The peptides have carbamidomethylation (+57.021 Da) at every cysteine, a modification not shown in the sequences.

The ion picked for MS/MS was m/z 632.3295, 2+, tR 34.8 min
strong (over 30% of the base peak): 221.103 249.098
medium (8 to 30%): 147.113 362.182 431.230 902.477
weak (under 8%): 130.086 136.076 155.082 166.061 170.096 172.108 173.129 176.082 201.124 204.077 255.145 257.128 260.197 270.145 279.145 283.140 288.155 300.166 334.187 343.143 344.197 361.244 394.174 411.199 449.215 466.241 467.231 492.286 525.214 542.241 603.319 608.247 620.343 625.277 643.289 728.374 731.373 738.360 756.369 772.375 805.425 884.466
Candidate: [-17.0265]-QHLPGQQMTLK
Confidence in the match: 99%
Other possibilities: none
PTMs: cyclisation to pyroglutamate on the N-terminus; Chemical formula: C55H90N16O16S; Error: +0.2 ppm; Share of listed intensity explained: 72%; Bonds covered: 8 of 10; Protein match: Complement C3 (C3, A0A9L0RG95); Position in protein: 646-656; Neutral mass: 1262.644 Da; Residues the ladder does not order: Q1-H2, G5-Q6
Annotation: 130.086 -> y1-NH3, 147.113 -> y1, 155.082 -> internal PG, 221.103 -> a2, 249.098 -> b2, 260.197 -> y2, 283.140 -> internal PGQ, 334.187 -> a3, 361.244 -> y3, 362.182 -> b3, 411.199 -> internal PGQQ, 492.286 -> y4, 542.241 -> internal PGQQM, 603.319 -> y5-NH3, 620.343 -> y5, 643.289 -> internal PGQQMT, 731.373 -> y6-NH3, 772.375 -> b7, 805.425 -> y7, 884.466 -> y8-H2O, 902.477 -> y8

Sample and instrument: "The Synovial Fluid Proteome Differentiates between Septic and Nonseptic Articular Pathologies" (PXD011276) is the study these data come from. Organism: Equus caballus. Experimental condition: material: synovial fluid; health: healthy; collection: post mortem, abattoir; extract: ProteoMiner low-abundance protein enrichment, on-bead tryptic digest. The proteins underwent trypsin digestion. MS/MS acquired on Q Exactive.